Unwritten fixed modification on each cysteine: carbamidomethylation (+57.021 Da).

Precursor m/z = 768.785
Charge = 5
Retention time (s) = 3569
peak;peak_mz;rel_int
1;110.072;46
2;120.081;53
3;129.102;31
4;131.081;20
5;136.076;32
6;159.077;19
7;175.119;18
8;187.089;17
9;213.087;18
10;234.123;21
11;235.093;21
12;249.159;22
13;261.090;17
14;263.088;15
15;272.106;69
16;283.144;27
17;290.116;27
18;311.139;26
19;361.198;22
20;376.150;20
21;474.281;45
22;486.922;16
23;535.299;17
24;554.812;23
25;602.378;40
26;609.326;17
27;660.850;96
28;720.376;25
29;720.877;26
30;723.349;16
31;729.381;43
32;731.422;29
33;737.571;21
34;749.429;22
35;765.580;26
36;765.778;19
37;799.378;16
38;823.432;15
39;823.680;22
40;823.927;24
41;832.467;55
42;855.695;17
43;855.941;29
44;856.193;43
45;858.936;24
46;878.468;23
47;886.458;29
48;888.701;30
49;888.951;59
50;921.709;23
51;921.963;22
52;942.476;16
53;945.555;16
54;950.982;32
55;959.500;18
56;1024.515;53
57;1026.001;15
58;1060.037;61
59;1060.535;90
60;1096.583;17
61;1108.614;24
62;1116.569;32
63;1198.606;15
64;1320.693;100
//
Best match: GTMMETLSRYKFYLAFENSLHPDYITEKLWR, confident
Modified residues: none | Formula: C177H263N43O49S2 | Monoisotopic mass: 3838.8851 Da | Bonds covered: 18 of 30 | Observed mass: 3838.889 Da
Fragment annotation: {"175.119": "y1 +R", "361.198": "y2 +W", "474.281": "y3 +L", "602.378": "y4 +K", "731.422": "y5 +E", "832.467": "y6 +T", "945.555": "y7 +I", "1108.614": "y8 +Y", "554.812": "y8 2+", "1320.693": "y10 +PD", "660.850": "y10 2+", "729.381": "y11 2+ +H", "886.458": "y14 2+ +NSL", "950.982": "y15 2+ +E", "1024.515": "y16 2+ +F", "1060.037": "y17 2+ +A", "1116.569": "y18 2+ +L", "159.077": "b2 +GT", "290.116": "b3 +M", "723.349": "b12 2+", "720.376": "y11-H2O 2+", "942.476": "y15-NH3 2+", "272.106": "b3-H2O", "1026.001": "b17-H2O 2+", "131.081": "a2", "213.087": "int. PD", "235.093": "int. MM-CO", "261.090": "int. ME", "263.088": "int. MM", "283.144": "int. FY-CO", "311.139": "int. FY", "376.150": "int. PDY", "535.299": "int. SRYK", "110.072": "immonium H", "120.081": "immonium F", "136.076": "immonium Y", "720.877": "y11-H2O 2+ M+1", "1060.535": "y17 2+ M+1"}

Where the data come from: The specimen is from Homo sapiens. The proteins were cleaved with trypsin. Frag. method: HCD.